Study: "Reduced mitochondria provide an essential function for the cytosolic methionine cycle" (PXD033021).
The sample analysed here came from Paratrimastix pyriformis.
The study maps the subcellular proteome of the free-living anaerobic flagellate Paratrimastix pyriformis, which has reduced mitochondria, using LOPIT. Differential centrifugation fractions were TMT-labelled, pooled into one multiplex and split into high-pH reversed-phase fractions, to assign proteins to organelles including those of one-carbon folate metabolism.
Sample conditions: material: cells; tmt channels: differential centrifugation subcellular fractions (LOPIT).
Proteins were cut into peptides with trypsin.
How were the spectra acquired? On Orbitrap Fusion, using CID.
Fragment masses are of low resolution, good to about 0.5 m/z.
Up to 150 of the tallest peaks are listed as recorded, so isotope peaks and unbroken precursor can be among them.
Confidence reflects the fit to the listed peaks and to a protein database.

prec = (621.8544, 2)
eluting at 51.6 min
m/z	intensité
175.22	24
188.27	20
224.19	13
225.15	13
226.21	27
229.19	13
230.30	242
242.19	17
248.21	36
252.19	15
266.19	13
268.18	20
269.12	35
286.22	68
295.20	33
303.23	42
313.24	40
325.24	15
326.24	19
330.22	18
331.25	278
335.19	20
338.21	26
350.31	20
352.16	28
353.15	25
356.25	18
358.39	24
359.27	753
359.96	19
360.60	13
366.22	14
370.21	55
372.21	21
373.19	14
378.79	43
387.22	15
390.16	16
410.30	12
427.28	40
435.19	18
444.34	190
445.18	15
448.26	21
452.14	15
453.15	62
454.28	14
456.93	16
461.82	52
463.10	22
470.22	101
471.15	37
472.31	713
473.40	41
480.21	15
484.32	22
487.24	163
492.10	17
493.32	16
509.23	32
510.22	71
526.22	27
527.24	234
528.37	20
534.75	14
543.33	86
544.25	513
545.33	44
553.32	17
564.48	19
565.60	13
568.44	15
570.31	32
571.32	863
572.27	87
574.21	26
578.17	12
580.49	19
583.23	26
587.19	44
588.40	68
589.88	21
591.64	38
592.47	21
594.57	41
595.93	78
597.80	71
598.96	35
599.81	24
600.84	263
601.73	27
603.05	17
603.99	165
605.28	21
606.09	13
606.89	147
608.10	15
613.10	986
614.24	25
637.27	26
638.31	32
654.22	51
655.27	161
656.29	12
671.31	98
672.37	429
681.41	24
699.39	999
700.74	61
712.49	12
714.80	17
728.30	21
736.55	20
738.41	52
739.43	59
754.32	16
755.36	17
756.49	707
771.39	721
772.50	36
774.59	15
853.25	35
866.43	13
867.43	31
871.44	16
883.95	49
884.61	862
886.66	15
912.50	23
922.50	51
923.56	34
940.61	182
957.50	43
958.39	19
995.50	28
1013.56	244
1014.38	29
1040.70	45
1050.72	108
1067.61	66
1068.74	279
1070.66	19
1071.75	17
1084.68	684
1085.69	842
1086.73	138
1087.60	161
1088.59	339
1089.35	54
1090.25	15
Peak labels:
175.22 y1
303.23 y2
487.24 y4
544.25 y5
672.37 y6
771.39 y7
884.61 y8
359.27 b1
472.31 b2
571.32 b3
699.39 b4
756.49 b5
940.61 b7
1068.74 b8
286.22 y2-NH3
372.21 y3-H2O
470.22 y4-NH3
527.24 y5-NH3
655.27 y6-NH3
681.41 b4-H2O
738.41 b5-H2O
739.43 b5-NH3
922.50 b7-H2O
1050.72 b8-H2O
331.25 a1
444.34 a2
543.33 a3
613.10 precursor-H2O(2+)
471.15 y4-NH3 iso1
473.40 b2 iso1
528.37 y5-NH3 iso1
545.33 y5 iso1
572.27 b3 iso1
656.29 y6-NH3 iso1
772.50 y7 iso1
Proposed peptides:
  [TMT6plex]-EIVQGPSQR	0.99
PTMs: a TMT 6/10/11-plex tag on the N-terminus; Formula: C50[13C]4H92N15[15N]O17; Error: +0.9 ppm; Explained intensity: 62%; Protein: Kinesin-like protein (PAPYR_8701, A0ABQ8UFJ9); Position in protein: 929-937; Species: Paratrimastix pyriformis; Observed mass: 1241.694 Da; Cleavage: one end was not made by the enzyme; Order not shown by the fragments: P6-S7